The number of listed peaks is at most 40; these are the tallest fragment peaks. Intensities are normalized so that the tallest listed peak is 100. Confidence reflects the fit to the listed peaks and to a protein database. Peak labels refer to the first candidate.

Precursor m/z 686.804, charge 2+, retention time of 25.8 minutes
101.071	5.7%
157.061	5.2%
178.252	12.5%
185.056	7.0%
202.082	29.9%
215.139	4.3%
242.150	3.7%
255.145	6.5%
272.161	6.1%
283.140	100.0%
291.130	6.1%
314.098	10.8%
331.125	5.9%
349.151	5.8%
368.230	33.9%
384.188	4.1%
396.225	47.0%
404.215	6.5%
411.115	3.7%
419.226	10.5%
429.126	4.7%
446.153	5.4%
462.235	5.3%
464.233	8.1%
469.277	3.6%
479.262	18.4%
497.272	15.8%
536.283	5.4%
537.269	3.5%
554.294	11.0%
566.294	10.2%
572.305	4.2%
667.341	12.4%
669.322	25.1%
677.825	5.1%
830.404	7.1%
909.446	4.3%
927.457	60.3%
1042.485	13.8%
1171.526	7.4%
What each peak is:
| m/z | ion |
|---|---|
| 419.226 | y5 |
| 566.294 | y6 +F |
| 667.341 | y7 +T |
| 830.404 | y8 +Y |
| 927.457 | y9 +P |
| 464.233 | y9^2+ |
| 1042.485 | y10 +D |
| 1171.526 | y11 +E |
| 202.082 | b2 +SN |
| 331.125 | b3 +E |
| 446.153 | b4 +D |
| 909.446 | y9-H2O |
| 185.056 | b2-NH3 |
| 314.098 | b3-NH3 |
| 429.126 | b4-NH3 |
Possible peptides:
1. SNEDPYTFGGGTK (0.99)
Bonds covered: 7 of 12
Measured neutral mass: 1371.593 Da
Order not shown by the fragments: S1-N2, G9-K13

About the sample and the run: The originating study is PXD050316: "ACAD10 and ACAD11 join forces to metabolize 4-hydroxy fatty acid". The sample material stems from Homo sapiens. Recorded for this sample: material: cell lysate affinity pull-down; extract: anti-HA pull-down. The protease used was trypsin. How were the spectra acquired? On Orbitrap Fusion Lumos, using HCD.